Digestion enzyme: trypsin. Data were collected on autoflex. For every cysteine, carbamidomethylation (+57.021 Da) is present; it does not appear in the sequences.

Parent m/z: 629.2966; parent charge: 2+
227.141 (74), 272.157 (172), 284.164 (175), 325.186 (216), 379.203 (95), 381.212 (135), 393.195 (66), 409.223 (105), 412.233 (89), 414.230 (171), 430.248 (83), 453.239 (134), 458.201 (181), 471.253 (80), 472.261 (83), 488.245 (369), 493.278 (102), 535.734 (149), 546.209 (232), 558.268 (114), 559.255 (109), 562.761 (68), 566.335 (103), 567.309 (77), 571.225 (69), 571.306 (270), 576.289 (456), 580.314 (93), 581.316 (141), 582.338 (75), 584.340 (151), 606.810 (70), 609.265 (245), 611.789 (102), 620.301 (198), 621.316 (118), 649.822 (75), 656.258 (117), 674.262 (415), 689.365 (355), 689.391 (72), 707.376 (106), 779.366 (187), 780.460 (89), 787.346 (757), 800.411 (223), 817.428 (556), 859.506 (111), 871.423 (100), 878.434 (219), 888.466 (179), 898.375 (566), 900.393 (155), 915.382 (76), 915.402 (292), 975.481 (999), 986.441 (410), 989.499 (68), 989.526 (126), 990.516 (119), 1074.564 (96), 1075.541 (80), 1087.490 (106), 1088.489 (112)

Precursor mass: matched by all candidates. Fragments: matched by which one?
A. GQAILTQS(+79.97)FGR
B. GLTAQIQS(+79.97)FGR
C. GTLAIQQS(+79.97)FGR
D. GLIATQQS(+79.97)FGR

Candidate B. Matched b and y ions per candidate: 4 for A, 11 for B, 8 for C and 5 for D.

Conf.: 0.99
Labelled peaks:
- 787.35: y6
- 898.38: y7-NH3
- 817.43: y7-H3PO4
- 576.29: y5-H3PO4
- 674.26: y5
- 986.44: y8
- 689.37: y6-H3PO4
- 915.40: y7
- 546.21: y4
- 325.19: b4-H2O
- 620.30: precursor-H2O²⁺
- 458.20: y7²⁺
- 888.47: y8-H3PO4
- 272.16: b3
- 414.23: LTAQ internal
- 584.34: b6
- 535.73: y9-NH3²⁺
- 453.24: b5-H2O
- 989.53: y9-H3PO4
- 656.26: y5-H2O
- 1088.49: y9+i
- 1087.49: y9
- 409.22: y7-H3PO4²⁺
- 566.34: b6-H2O
- 379.20: y3
- 580.31: precursor-H3PO4²⁺
- 471.25: b5
- 567.31: b6-NH3